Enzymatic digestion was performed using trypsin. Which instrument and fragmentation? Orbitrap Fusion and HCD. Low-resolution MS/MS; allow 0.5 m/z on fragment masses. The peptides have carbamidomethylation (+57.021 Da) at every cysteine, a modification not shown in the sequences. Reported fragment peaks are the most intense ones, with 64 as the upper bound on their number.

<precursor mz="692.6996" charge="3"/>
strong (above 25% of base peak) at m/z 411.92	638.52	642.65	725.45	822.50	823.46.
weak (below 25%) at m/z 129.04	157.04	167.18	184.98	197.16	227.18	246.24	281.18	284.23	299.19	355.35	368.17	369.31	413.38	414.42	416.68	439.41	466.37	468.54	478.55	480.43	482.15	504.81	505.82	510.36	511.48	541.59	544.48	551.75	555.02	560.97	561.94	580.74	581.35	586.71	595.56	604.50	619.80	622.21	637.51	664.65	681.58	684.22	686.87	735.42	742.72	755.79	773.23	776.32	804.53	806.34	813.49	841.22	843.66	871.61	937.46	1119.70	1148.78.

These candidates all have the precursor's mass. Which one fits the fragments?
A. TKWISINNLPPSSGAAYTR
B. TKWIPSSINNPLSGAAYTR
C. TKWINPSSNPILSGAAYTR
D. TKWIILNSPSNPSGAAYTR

D fits best.

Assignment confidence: 0.99
Peak labels: y8^2+ 411.92, y3 439.41, y4 510.36, b4-H2O 511.48, y11^2+ 560.97, b10-H2O^2+ 561.94, y5 581.35, y12-H2O^2+ 595.56, y12^2+ 604.50, y6 638.52, b5 642.65, p-H2O^3+ 686.87, y7 725.45, b6 755.79, y8-H2O 804.53, y8 822.50, y8 M+1 823.46